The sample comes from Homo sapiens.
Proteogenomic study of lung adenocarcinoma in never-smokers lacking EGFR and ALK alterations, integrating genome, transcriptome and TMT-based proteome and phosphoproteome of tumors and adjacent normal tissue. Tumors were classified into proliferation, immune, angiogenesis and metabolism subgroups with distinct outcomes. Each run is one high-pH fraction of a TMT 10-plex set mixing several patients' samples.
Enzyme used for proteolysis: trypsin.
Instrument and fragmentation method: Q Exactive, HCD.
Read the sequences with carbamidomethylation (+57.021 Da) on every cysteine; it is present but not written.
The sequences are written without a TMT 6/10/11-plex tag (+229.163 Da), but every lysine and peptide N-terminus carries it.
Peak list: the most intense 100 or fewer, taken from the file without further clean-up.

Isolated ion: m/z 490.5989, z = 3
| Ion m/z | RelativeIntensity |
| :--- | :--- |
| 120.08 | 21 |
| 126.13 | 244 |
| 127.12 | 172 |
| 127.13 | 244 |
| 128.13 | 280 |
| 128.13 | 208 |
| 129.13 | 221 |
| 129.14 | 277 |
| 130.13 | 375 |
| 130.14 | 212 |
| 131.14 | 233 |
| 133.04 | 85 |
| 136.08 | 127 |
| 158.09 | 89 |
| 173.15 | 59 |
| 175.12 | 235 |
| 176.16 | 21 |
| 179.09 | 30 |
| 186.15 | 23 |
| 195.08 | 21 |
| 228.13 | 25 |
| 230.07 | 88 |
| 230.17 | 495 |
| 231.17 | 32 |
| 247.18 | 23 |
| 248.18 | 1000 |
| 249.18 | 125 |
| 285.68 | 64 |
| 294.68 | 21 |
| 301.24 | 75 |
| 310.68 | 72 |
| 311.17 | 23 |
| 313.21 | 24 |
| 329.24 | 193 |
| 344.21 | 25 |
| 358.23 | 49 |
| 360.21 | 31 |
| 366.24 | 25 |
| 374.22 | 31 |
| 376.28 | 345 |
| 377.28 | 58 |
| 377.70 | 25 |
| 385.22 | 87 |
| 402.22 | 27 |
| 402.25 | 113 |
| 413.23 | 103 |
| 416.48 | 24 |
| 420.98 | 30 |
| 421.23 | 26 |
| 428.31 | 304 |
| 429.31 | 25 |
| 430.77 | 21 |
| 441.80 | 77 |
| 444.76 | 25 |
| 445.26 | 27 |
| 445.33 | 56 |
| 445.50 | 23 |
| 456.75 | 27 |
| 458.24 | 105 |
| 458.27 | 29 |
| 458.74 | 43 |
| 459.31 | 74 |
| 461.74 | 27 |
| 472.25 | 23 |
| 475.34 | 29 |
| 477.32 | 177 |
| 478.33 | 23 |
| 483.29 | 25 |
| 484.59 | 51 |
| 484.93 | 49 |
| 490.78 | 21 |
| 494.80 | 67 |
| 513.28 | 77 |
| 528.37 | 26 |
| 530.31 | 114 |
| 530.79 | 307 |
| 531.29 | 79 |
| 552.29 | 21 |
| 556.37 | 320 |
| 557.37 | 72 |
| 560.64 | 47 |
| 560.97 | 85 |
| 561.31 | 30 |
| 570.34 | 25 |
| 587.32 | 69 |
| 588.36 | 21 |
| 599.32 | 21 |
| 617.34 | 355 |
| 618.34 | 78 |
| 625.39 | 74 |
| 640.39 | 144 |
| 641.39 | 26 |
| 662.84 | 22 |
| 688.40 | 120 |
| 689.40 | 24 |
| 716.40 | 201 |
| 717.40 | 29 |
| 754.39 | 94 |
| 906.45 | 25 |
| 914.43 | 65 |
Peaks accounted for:
y1	175.12
y4	402.25
y5	530.31
y6	617.34
y7	754.39
y7++	377.70
y8	914.43
b1	329.24
b2	428.31
b3	556.37
b4	716.40
y1-NH3	158.09
y4-NH3	385.22
y5-NH3	513.28
y6-H2O	599.32
b6-H2O++	461.74
a1	301.24
a3	528.37
a4	688.40
precursor-H2O+++	484.59
internal-GGL	228.13
imm C(cam)	133.04
cleaved tag	230.17
reporter	126.13
reporter	127.12
reporter	127.13
reporter	128.13
reporter	128.13
reporter	129.13
reporter	129.14
reporter	130.13
reporter	130.14
reporter	131.14
cleaved tag iso1	231.17
b2 iso1	429.31
precursor-H2O+++ iso1	484.93
b3 iso1	557.37
y6 iso1	618.34
a4 iso1	689.40
b4 iso1	717.40
Proposed peptide: VVQCHSQGGLR (0.99)
Molecular formula: C58[13C]4H105N20[15N]O18S | Monoisotopic mass: 1468.7772 Da | Intensity explained: 58% | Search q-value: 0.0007 | Protein: Exonuclease 3'-5' domain-containing protein 2 (EXD2, Q9NVH0) | Position in protein: 563-573 | Organism: Homo sapiens